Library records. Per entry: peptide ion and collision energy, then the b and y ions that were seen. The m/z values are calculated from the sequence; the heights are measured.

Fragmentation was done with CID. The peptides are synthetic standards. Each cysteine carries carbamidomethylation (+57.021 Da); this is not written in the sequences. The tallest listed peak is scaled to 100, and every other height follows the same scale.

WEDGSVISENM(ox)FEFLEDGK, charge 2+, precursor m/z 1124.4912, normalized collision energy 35
431.16;3 <b3>
448.20;6 <y4>
488.18;2 <b4>
561.29;6 <y5>
566.26;2 <y9²⁺>
575.21;2 <b5>
674.28;4 <b6>
708.36;14 <y6>
787.36;11 <b7>
837.40;13 <y7>
874.39;2 <b8>
880.91;2 <y15²⁺>
909.42;2 <y16²⁺>
966.93;3 <y17²⁺>
984.47;10 <y8>
1003.44;4 <b9>
1031.45;3 <y18²⁺>
1131.50;1 <y9>
1245.55;23 <y10>
1264.52;2 <b11>
1374.59;18 <y11>
1411.58;2 <b12>
1461.62;100 <y12>
1540.63;5 <b13>
1574.70;41 <y13>
1673.77;8 <y14>
1687.69;3 <b14>
1760.80;2 <y15>
1800.78;3 <b15>
1817.83;3 <y16>
1929.82;3 <b16>
1932.85;2 <y17>

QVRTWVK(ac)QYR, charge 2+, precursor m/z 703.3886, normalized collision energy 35
228.13;4 <b2>
338.18;17 <y2>
368.21;5 <y5²⁺>
384.24;29 <b3>
385.72;7 <b6²⁺>
461.25;12 <y6²⁺>
466.24;35 <y3>
470.77;12 <b7²⁺>
485.28;15 <b4>
511.77;9 <y7²⁺>
534.80;7 <b8²⁺>
589.83;22 <y8²⁺>
616.33;12 <b9²⁺>
636.35;89 <y4>
639.36;37 <y9²⁺>
671.36;37 <b5>
735.41;63 <y5>
770.43;55 <b6>
921.49;59 <y6>
940.54;49 <b7>
1022.54;100 <y7>
1068.59;48 <b8>
1178.64;2 <y8>
1231.66;54 <b9>
1277.71;1 <y9>

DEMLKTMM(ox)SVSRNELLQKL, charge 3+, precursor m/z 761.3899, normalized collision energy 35
245.08;13 <b2>
260.20;9 <y2>
376.12;17 <b3>
388.26;4 <y3>
489.20;8 <b4>
501.34;8 <y4>
542.23;2 <b9²⁺>
550.82;4 <y9²⁺>
591.76;2 <b10²⁺>
600.36;6 <y10²⁺>
614.42;8 <y5>
617.30;6 <b5>
635.28;4 <b11²⁺>
643.88;4 <y11²⁺>
713.33;17 <b12²⁺>
717.39;42 <y12²⁺>
718.34;58 <b6>
743.47;40 <y6>
770.35;4 <b13²⁺>
782.91;8 <y13²⁺>
833.44;43 <y14²⁺>
834.87;25 <b14²⁺>
849.38;6 <b7>
857.51;11 <y7>
891.42;40 <b15²⁺>
897.48;49 <y15²⁺>
947.96;51 <b16²⁺>
954.03;19 <y16²⁺>
996.42;4 <b8>
1011.99;100 <b17²⁺>
1013.61;23 <y8>
1019.55;21 <y17²⁺>
1076.03;13 <b18²⁺>
1083.45;4 <b9>
1100.64;2 <y9>
1182.52;2 <b10>

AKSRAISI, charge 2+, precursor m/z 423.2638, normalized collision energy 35
132.10;5 <y1>
200.14;15 <b2>
219.13;38 <y2>
287.17;1 <b3>
314.20;18 <b6²⁺>
332.22;1 <y3>
357.72;45 <b7²⁺>
387.75;17 <y7²⁺>
443.27;3 <b4>
514.31;4 <b5>
559.36;4 <y5>
627.39;71 <b6>
646.39;100 <y6>
714.43;9 <b7>

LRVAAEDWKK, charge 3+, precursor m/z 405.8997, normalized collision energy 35
147.11;14 <y1>
185.13;8 <b3²⁺>
220.65;8 <b4²⁺>
231.15;86 <y3²⁺>
256.17;13 <b5²⁺>
270.19;21 <b2>
275.21;18 <y2>
288.66;44 <y4²⁺>
320.69;8 <b6²⁺>
353.18;15 <y5²⁺>
369.26;26 <b3>
378.21;26 <b7²⁺>
388.70;34 <y6²⁺>
424.22;5 <y7²⁺>
440.30;56 <b4>
461.29;47 <y3>
471.25;13 <b8²⁺>
473.75;28 <y8²⁺>
511.34;100 <b5>
535.29;23 <b9²⁺>
551.80;60 <y9²⁺>
576.31;77 <y4>
640.38;46 <b6>
705.36;22 <y5>
755.40;54 <b7>
776.39;9 <y6>
941.48;11 <b8>

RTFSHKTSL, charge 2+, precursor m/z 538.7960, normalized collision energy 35
219.13;2 <y2>
258.16;2 <b2>
315.16;2 <b5²⁺>
320.18;5 <y3>
379.21;98 <b6²⁺>
405.22;3 <b3>
429.73;100 <b7²⁺>
448.28;14 <y4>
460.75;2 <y8²⁺>
473.25;59 <b8²⁺>
492.26;7 <b4>
585.34;2 <y5>
629.32;28 <b5>
757.41;29 <b6>
858.46;3 <b7>
920.48;2 <y8>

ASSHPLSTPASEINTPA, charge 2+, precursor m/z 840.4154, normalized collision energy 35
288.16;3 <y3>
383.17;2 <b4>
402.20;2 <y4>
515.28;2 <y5>
583.28;3 <b12²⁺>
593.30;3 <b6>
639.82;3 <b13²⁺>
644.33;2 <y6>
680.34;4 <b7>
696.84;8 <b14²⁺>
717.86;2 <y14²⁺>
731.36;2 <y7>
747.37;100 <b15²⁺>
761.38;2 <y15²⁺>
781.38;20 <b8>
795.89;7 <b16²⁺>
802.39;2 <y8>
804.90;3 <y16²⁺>
899.45;15 <y9>
949.47;6 <b10>
1000.49;3 <y10>
1036.51;4 <b11>
1087.53;2 <y11>
1165.55;10 <b12>
1278.63;23 <b13>
1297.66;3 <y13>
1392.68;13 <b14>
1493.72;44 <b15>

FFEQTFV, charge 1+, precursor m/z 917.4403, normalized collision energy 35
295.14;2 <b2>
366.20;1 <y3>
424.19;3 <b3>
494.26;2 <y4>
552.25;9 <b4>
623.30;3 <y5>
653.29;24 <b5>
800.36;100 <b6>

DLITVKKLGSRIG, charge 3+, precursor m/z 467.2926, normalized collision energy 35
229.12;15 <b2>
301.68;3 <y6²⁺>
342.20;3 <b3>
365.73;4 <y7²⁺>
429.78;9 <y8²⁺>
432.26;3 <y4>
443.25;2 <b4>
456.30;3 <b8²⁺>
479.31;7 <y9²⁺>
489.28;12 <y5>
529.84;52 <y10²⁺>
586.38;100 <y11²⁺>
602.36;6 <y6>
730.46;3 <y7>
798.51;2 <b7>

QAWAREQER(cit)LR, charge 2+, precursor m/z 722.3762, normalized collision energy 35
288.20;22 <y2>
351.70;2 <y5²⁺>
371.69;2 <b6²⁺>
386.18;5 <b3>
445.29;36 <y3>
494.27;3 <y7²⁺>
529.79;26 <y8²⁺>
574.33;9 <y4>
578.78;3 <b9²⁺>
613.32;23 <b5>
622.83;13 <y9²⁺>
635.32;4 <b10²⁺>
658.35;20 <y10²⁺>
702.39;76 <y5>
742.36;22 <b6>
831.43;7 <y6>
870.42;9 <b7>
999.46;100 <b8>
1156.55;5 <b9>
1244.65;4 <y9>
1269.63;28 <b10>